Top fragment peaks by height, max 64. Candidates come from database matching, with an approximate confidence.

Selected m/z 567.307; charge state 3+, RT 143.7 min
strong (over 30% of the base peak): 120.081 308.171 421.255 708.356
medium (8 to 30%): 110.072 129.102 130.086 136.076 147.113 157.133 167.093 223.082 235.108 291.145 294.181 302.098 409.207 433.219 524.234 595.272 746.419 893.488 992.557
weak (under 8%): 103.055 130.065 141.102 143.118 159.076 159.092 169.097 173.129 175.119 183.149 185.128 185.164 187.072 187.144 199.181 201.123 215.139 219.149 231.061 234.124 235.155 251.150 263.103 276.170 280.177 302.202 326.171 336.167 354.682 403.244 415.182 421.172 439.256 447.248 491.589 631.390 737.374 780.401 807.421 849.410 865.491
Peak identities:
147.11,y1
294.18,y2
409.21,y3
524.23,y4
595.27,y5
708.36,y6
354.68,y6^2+
807.42,y7
308.17,b2
421.26,b3
631.39,b5
746.42,b6
893.49,b7
447.25,b7^2+
992.56,b8
129.10,y1-18
130.09,y1-17
276.17,y2-18
403.24,b3-18
280.18,a2
865.49,a7
157.13,internal IA-28
159.08,internal AD-28
185.13,internal IA
187.07,internal AD
231.06,internal DD
235.11,internal DF-28
263.10,internal DF
302.10,internal ADD
326.17,internal PID
415.18,internal IADD
439.26,internal LPID
110.07,imm(H)
120.08,imm(F)
Sequence: IH[Carbamidomethyl]LPIDFVIADDFK (prob. 0.60); or [Carbamidomethyl]-IHLPIDFVIADDFK (prob. 0.10); or other (prob. 0.30)
Measured neutral mass: 1698.899 Da

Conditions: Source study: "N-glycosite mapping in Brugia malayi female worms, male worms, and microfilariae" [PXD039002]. Sample species: Brugia malayi. The sample: material: microfilariae; time: microfilariae; treatment: PNGase F deglycosylation in 18O water; extract: total tryptic peptides (no enrichment). The digestion used trypsin. Mass spectrometer Q Exactive, fragmentation HCD.